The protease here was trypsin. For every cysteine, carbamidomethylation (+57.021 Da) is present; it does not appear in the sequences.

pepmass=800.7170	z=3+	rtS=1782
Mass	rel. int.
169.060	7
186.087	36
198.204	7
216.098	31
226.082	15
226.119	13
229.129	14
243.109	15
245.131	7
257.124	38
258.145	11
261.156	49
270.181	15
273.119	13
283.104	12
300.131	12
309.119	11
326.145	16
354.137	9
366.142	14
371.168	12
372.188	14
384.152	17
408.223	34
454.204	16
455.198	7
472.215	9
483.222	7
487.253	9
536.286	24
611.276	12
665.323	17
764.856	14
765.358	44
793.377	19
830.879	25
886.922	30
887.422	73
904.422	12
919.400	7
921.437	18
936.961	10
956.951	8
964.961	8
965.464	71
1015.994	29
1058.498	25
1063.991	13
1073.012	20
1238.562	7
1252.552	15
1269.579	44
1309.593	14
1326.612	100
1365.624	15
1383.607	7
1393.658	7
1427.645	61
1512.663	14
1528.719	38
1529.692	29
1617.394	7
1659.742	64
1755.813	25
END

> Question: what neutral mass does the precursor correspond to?
Applying (m/z − 1.00728) × 3 yields 2399.129 Da.

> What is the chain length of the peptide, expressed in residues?
It contains 22 residues.

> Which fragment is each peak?
261.156  y2
408.223  y3
536.286  y4
665.323  y5
793.377  y6
921.437  y7
1058.498  y8
1269.579  y10
1326.612  y11
1427.645  y12
1528.719  y13
764.856  y13^2
1659.742  y14
886.922  y15^2
964.961  y17^2
257.124  b3
371.168  b4
472.215  b5
904.422  y7-17
1252.552  y10-17
1309.593  y11-17
1755.813  y15-17
1063.991  y19-17^2
354.137  b4-17
454.204  b5-18
611.276  b7-17
229.129  a3
186.087  internal-GQ
216.098  internal-NT
243.109  internal-QN
245.131  internal-LM
258.145  internal-TGV
270.181  internal-GVL
273.119  internal-NTG
300.131  internal-GQN
372.188  internal-NTGV

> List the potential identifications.
AGQNTGVLMTTGPNHQQEQFNK (confidence 99%)

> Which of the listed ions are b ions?
b3, b4 and b5.

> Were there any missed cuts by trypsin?
None.